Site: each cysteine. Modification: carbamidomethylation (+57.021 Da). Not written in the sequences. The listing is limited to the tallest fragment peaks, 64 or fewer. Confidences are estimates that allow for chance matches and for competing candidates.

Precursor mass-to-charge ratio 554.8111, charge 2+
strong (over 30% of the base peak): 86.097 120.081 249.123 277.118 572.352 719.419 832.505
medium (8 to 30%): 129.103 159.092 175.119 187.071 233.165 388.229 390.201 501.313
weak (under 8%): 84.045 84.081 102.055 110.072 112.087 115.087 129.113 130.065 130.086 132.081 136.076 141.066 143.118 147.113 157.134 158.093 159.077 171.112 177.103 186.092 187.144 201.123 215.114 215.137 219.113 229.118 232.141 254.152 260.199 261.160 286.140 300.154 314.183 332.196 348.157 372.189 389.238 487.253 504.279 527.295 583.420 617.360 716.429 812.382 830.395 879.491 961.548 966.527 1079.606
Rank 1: EFFAILVNR (40%) or FEFAILVNR (25%) or EFFIALVNR (5%)
The peaks leave doubt about the order of one residue pair.
Ion assignments (best match):
84.045,imm. E-H2O
86.097,imm. L/I
102.055,a1
112.087,imm. R-NH3
120.081,imm. F
129.113,imm. R
158.093,y1-NH3
175.119,y1
219.113,internal FA
249.123,a2
277.118,b2
332.196,internal FAI
388.229,y3
501.313,y4
832.505,y7

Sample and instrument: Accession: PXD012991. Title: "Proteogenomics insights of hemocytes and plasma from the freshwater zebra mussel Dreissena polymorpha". The sample comes from Dreissena polymorpha. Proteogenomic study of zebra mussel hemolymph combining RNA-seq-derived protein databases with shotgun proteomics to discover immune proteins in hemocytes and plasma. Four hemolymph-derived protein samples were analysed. Digestion of the proteins employed trypsin. The instrument was Q Exactive.